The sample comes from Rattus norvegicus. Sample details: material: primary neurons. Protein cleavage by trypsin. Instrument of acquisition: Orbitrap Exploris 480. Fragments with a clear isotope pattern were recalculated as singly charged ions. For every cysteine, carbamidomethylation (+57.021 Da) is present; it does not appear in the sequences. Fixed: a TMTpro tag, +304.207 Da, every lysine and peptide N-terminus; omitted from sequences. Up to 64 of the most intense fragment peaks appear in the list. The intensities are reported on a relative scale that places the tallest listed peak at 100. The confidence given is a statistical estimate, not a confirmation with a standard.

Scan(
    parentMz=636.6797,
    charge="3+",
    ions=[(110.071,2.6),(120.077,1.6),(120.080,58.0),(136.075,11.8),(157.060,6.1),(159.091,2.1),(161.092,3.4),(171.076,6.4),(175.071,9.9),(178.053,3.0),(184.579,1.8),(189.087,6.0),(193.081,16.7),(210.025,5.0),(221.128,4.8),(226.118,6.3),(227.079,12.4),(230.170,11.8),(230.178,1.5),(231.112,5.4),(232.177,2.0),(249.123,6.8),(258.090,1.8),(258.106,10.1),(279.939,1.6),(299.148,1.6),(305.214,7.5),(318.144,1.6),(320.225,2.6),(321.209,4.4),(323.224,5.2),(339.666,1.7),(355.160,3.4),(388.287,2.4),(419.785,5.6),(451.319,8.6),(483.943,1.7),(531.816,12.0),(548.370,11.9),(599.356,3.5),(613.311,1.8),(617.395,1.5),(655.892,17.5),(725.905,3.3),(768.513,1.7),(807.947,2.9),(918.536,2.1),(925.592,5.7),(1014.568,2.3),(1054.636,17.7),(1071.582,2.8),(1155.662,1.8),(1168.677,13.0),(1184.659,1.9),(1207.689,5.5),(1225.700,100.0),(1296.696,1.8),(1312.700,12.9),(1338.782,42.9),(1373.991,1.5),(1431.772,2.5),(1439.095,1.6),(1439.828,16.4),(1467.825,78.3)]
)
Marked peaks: immonium F = 120.080; int(TS-CO) = 161.092; int(TS-H2O) = 171.076; y2-H2O = 175.071; int(TS) = 189.087; y2 = 193.081; int(FT-CO) = 221.128; int(FT-H2O) = 231.112; int(FT) = 249.123; tag ion = 305.214; b2²⁺ = 419.785; b8-NH3²⁺ = 725.905; b9²⁺ = 807.947; b3 = 925.592; b4 = 1054.636; b5 = 1168.677; b6-H2O = 1207.689; b6 = 1225.700; b7 = 1338.782; a8 = 1439.828; b8 = 1467.825
Assignment: TKSENGLEFTSS
Match confidence: 99%
PTMs: only the fixed ones
Calculated mass: 1907.0133 Da
Error: +2.1 ppm
Bonds covered: 9 of 11
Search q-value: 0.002
From protein: Non-selective voltage-gated ion channel VDAC1 (Vdac1, Q9Z2L0)
Location: 33-44
Protein's organism: Rattus norvegicus
Precursor neutral mass: 1907.017 Da